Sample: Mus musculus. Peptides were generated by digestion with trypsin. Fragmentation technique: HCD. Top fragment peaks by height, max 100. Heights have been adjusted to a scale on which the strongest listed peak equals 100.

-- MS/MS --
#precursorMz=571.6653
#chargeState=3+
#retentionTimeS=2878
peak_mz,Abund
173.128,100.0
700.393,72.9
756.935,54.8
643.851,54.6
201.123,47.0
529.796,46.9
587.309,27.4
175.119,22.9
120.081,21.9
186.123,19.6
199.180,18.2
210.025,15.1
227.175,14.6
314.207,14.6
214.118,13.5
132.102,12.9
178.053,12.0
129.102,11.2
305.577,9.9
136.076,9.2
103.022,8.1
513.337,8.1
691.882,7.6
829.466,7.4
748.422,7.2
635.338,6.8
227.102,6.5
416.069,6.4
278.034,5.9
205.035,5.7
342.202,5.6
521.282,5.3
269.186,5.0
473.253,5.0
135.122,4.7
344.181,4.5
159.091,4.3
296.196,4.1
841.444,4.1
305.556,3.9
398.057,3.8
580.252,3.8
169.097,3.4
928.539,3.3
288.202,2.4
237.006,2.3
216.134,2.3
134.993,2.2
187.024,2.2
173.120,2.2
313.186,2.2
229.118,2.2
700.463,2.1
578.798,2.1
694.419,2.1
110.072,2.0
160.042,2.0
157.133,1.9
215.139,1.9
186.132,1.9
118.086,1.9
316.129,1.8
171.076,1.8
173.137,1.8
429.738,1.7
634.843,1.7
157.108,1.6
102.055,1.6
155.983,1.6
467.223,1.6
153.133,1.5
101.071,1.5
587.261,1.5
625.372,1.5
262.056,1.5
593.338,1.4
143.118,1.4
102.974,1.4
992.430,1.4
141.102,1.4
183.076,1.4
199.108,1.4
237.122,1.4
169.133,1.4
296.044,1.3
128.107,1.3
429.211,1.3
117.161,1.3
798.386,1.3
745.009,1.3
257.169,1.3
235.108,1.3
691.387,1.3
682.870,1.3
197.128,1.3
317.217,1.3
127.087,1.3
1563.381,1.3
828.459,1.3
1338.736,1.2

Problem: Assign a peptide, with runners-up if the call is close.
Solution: SLILLDLSYNHLRR 0.99

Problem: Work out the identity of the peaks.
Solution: [(110.072, "Imm-H"), (136.076, "Imm-Y"), (157.108, "y1-H2O"), (173.128, "a2"), (175.119, "y1"), (199.180, "LI-CO internal"), (201.123, "b2"), (227.175, "LI internal"), (229.118, "LD internal"), (296.196, "b3-H2O"), (314.207, "b3"), (342.202, "LLD internal"), (429.738, "y6++"), (473.253, "y7++"), (521.282, "y8-NH3++"), (529.796, "y8++"), (578.798, "y9-NH3++"), (587.309, "y9++"), (634.843, "y10-H2O++"), (643.851, "y10++"), (691.387, "y11-H2O++"), (691.882, "b12++"), (700.393, "y11++"), (748.422, "y12-NH3++"), (756.935, "y12++"), (841.444, "y6-NH3")]